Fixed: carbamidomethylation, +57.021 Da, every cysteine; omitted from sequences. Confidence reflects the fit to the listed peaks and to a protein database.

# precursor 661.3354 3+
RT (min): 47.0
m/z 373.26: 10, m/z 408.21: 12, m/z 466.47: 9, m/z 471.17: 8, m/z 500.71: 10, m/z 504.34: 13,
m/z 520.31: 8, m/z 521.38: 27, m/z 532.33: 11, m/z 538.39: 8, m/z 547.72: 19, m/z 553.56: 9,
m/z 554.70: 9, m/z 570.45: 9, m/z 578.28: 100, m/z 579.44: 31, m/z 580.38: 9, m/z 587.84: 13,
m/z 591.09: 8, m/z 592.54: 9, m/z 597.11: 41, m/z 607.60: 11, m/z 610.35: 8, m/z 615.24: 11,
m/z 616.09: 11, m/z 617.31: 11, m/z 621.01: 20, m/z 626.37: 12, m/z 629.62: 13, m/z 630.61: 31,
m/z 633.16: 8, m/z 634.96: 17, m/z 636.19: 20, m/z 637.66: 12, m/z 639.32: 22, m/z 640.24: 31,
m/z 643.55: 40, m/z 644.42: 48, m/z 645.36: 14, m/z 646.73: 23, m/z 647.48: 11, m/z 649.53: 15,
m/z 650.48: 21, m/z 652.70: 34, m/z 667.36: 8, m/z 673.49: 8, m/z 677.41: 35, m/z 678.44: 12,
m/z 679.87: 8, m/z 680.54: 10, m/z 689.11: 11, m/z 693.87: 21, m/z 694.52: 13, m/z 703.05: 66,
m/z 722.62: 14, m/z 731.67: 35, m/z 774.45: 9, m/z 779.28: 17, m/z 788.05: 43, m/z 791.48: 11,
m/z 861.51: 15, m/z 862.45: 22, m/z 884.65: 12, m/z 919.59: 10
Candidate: FRSEAITEEELVGLM(+15.99)NK
How sure: high, 99%
Modified residues: oxidation on M15 | Intensity explained: 45% | Bond coverage: 10 of 16 | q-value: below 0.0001 | Precursor neutral mass: 1980.984 Da | Order not fixed by the main ion series: F1-E4, T7-E9, N16-K17
Interpreted peaks:
m/z 578.28: y5
m/z 703.05: b12^2
m/z 644.42: b11-H2O^2
m/z 788.05: b14^2
m/z 597.11: b10^2
m/z 731.67: b13^2
m/z 677.41: y6
m/z 640.24: y11^2
m/z 579.44: y5 iso1
m/z 521.38: y4
m/z 861.51: b15^2
m/z 678.44: y6 iso1
m/z 408.21: y3
m/z 532.33: b9^2
m/z 919.59: y8
m/z 373.26: b3-H2O
m/z 520.31: b4
m/z 591.09: b5

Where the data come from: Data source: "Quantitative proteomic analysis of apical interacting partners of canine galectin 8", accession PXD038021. Organism of origin: Canis lupus familiaris. Sample conditions: treatment: GST-galectin 8 pull-down; extract: apical biotinylation and two-step affinity purification. Enzyme used for proteolysis: trypsin. The peptide ions were fragmented by CID; the mass spectrometer was LTQ Orbitrap Elite. Expect fragment mass errors of up to 0.5 m/z.